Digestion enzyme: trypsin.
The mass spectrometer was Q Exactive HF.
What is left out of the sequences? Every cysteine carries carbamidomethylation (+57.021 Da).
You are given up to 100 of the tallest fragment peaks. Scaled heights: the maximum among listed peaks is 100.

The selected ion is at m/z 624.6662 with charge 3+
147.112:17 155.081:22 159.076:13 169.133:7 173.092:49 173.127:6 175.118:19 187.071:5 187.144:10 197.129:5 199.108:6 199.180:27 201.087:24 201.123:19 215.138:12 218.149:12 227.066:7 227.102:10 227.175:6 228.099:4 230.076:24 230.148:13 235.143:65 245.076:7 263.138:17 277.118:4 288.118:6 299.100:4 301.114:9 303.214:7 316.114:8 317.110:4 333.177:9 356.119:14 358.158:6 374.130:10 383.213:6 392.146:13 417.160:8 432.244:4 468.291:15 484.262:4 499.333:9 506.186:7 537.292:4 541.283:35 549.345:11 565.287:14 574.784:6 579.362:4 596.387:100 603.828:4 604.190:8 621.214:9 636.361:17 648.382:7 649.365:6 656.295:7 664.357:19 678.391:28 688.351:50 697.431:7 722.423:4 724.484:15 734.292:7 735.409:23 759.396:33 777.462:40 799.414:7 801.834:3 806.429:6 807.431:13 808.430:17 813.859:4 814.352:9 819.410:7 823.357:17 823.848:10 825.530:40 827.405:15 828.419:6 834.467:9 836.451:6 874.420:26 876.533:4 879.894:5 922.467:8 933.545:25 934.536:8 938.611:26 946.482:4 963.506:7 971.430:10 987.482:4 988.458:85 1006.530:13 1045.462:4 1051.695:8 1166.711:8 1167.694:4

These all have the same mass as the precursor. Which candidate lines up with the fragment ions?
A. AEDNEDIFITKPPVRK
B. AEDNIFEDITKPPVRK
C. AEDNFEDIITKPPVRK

C. Number of matched b and y ions: 10 for A, 10 for B and 13 for C.

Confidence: high, 99%
Fragment ions:
147.112: y1
173.092: a2
201.087: b2
288.118: a3
303.214: y2
316.114: b3
358.158: int(EDI)
392.146: int(FED)
499.333: y4
506.186: int(EDNF)
579.362: y5-NH3
596.387: y5
648.382: y11++
724.484: y6
825.530: y7
836.451: y14++
938.611: y8
1051.695: y9
1166.711: y10